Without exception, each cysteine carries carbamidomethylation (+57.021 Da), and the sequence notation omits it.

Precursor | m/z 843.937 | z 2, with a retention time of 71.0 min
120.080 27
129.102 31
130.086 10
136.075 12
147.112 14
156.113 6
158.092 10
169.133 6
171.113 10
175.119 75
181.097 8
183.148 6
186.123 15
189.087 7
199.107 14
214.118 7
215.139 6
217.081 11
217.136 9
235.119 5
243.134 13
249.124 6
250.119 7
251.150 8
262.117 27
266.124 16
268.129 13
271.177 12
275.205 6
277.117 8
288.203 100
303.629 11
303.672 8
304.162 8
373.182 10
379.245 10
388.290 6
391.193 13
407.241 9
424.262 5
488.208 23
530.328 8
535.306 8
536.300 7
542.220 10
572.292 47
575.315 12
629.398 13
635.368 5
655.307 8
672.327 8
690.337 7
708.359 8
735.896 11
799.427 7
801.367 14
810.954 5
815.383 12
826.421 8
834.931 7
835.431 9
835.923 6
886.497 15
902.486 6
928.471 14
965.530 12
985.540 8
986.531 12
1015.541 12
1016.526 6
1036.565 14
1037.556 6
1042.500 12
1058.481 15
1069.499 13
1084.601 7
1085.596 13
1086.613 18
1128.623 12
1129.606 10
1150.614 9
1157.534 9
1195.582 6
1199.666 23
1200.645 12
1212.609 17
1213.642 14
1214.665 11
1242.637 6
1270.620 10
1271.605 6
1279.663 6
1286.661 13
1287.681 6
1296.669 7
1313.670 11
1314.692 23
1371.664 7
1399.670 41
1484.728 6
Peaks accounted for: 158.092 (y1-NH3), 175.119 (y1), 189.087 (a2), 217.081 (b2), 271.177 (y2-NH3), 288.203 (y2), 373.182 (b3), 488.208 (b4), 530.328 (y4), 542.220 (b5-NH3), 629.398 (y5), 655.307 (b6-NH3), 672.327 (b6), 735.896 (y12^2), 801.367 (b7), 834.931 (precursor-H2O^2), 835.431 (precursor-NH3^2), 886.497 (y7), 1015.541 (y8), 1058.481 (b9), 1128.623 (y9), 1157.534 (b10), 1199.666 (y10), 1242.637 (a11), 1270.620 (b11), 1296.669 (y11-H2O), 1314.692 (y11), 1371.664 (a12), 1399.670 (b12)
Candidate: SERDALEQEVIELR (near certain)
Modifications: none
Theoretical neutral mass: 1685.8584 Da
Bond coverage: 11 of 13
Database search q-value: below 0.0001
Organism: Homo sapiens
Observed mass: 1685.859 Da
Residues whose order the peaks leave open: S1-E2, Q8-E9
Probably mixed in: SDPTSYAGYIEDLKK/2 at m/z 843.92, with 147.112 (y1), 275.205 (y2), 388.290 (y3), 965.530 (y8), 1036.565 (y9), 1286.661 (y11)

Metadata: The study covers Caenorhabditis elegans and Homo sapiens. Digestion enzyme: trypsin. Acquisition: HCD on Q Exactive HF.